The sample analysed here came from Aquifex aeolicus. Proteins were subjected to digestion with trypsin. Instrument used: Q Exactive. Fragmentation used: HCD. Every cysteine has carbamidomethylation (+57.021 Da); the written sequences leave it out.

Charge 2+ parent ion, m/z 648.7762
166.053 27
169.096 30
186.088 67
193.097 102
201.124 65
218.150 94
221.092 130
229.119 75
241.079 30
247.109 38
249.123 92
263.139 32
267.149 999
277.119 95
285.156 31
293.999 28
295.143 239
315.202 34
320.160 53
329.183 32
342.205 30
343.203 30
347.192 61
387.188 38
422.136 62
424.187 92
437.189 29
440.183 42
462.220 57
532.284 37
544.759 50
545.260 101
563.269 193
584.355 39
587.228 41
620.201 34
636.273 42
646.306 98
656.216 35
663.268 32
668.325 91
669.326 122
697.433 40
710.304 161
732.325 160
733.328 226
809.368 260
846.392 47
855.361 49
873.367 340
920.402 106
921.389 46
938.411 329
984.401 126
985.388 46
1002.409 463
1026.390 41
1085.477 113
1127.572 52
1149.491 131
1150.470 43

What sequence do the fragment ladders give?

A precursor at m/z 648.7762 with charge 2+ means a neutral mass of 1295.538 Da.

From a start of water plus a proton (19.018), the y ions read from the C-terminal end:
y2 218.150: +199.132 = a mass that would fit A + K
y3 347.192: +129.042 = E
y4 462.220: +115.028 = D
y5 563.269: +101.049 = T
y6 710.304: +147.035 = M(+15.99)
y7 873.367: +163.063 = Y
y8 1002.409: +129.042 = E
Spacing between the final y ion and MH+: 294.14 = perhaps F + F

b series (read from the N-terminus; start 1.007, a proton):
b2 295.143: +294.136 = perhaps F + F
b3 424.187: +129.044 = E

These singly charged ions give only part of the sequence: <294.136>EYM(+15.99)TDE<199.132>.

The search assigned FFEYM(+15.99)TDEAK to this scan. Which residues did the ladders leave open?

The gap of 294.136 is FF, calculated 294.137.
The gap of 199.132 is AK, calculated 199.132.
Whole peptide: calculated 1295.538 Da, measured 1295.538.

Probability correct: 0.99
Annotation:
  267.149 a2
  1002.409 y8
  873.367 y7
  938.411 y8-CH4SO
  809.368 y7-CH4SO
  295.143 b2
  563.269 y5
  710.304 y6
  984.401 y8-H2O
  1085.477 y9-CH4SO
  545.260 y5-H2O
  646.306 y6-CH4SO
  277.119 FE internal
  218.150 y2
  424.187 b3
  249.123 FE-CO internal
  201.124 y2-NH3
  347.192 y3
  462.220 y4
  855.361 y7-H2O
  985.388 y8-NH3
  440.183 FEY internal
  329.183 y3-H2O
  437.189 y7++